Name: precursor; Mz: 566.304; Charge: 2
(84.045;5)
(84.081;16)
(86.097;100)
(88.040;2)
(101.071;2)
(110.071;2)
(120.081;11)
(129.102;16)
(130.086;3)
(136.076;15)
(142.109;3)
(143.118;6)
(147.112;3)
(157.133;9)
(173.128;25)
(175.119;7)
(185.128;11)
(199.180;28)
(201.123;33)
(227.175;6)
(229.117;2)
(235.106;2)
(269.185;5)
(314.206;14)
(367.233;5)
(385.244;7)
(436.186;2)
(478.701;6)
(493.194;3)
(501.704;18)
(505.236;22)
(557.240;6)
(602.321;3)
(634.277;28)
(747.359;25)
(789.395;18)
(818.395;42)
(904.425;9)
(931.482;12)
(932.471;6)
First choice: SLIALEGGSER (confidence 99%)
Modifications: none
Monoisotopic mass: 1130.5932 Da
Matched intensity: 70%
Protein match: Inositol monophosphatase 2 (INM2, Q05533)
Observed mass: 1130.593 Da
Residues whose order the peaks leave open: S1-L2, G7-E10
Peak identities: 86.097: imm L/I, 818.395: y8+, 201.123: b2+, 634.277: y6+, 199.180: int. LI-CO, 173.128: a2+, 747.359: y7+, 505.236: y5+, 314.206: b3+, 931.482: y9+, 185.128: int. IA, 157.133: int. IA-CO, 385.244: b4+, 175.119: y1+, 227.175: int. LI, 84.045: imm E-H2O, 367.233: b4-H2O+

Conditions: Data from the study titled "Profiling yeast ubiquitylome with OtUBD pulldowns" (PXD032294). Species of origin: Saccharomyces cerevisiae. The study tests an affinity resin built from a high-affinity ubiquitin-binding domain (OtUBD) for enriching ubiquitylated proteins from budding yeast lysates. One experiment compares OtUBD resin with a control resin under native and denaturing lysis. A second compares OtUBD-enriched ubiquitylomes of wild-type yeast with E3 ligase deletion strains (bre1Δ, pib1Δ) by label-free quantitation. Protein cleavage by trypsin. Instrument for these spectra: Q Exactive.